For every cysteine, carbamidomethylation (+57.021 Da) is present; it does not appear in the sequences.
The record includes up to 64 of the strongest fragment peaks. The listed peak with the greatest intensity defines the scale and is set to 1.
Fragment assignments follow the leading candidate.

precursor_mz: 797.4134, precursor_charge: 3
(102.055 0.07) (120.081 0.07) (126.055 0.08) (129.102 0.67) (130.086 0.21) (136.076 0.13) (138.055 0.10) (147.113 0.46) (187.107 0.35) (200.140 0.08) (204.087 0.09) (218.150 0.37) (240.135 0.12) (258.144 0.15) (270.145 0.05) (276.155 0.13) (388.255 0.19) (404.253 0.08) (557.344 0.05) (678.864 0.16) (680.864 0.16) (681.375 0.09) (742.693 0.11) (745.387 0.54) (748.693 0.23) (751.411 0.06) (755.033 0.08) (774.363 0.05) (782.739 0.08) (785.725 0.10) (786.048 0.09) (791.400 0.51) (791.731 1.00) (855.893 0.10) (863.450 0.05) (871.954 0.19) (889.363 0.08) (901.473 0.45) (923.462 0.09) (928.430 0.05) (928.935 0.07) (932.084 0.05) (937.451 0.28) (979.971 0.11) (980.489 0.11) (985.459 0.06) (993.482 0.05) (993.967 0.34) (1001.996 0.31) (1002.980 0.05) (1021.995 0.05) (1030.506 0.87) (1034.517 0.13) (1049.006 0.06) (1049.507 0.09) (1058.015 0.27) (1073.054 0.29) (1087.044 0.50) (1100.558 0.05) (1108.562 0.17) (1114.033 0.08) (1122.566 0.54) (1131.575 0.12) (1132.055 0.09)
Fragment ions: 147.113 y1 +K, 218.150 y2 +A, 388.255 y4 +GL, 1034.517 y10, 680.864 y13(2+) +GIR, 745.387 y14(2+) +E, 557.344 b5, 901.473 b8 +TQD, 1030.506 b9 +E, 678.864 b12(2+) +GIR, 871.954 b16(2+), 1001.996 b18(2+) +ME, 1087.044 b20(2+) +GL, 1122.566 b21(2+) +A, 129.102 y1-H2O, 130.086 y1-NH3, 200.140 y2-H2O, 1108.562 y21-H2O(2+), 993.482 b18-NH3(2+), 1021.995 b19-NH3(2+), 102.055 immonium E
Proposed peptides: {"RSITVTQDEGIRPSTTMEGLAK": "probable, 90%"}
Elemental formula: C99H172N30O36S
Intensity explained: 50%
Cleavages seen: 8 of 21
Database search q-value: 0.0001
Organism: Homo sapiens
Order not fixed by the main ion series: R1-V5, T6-D8, G10-R12, P13-T16, M17-E18, G19-L20

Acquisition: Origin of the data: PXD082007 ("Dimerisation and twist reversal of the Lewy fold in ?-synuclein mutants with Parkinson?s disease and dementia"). The sample under study is from Homo sapiens. For digestion, trypsin was used. Frag. method: HCD.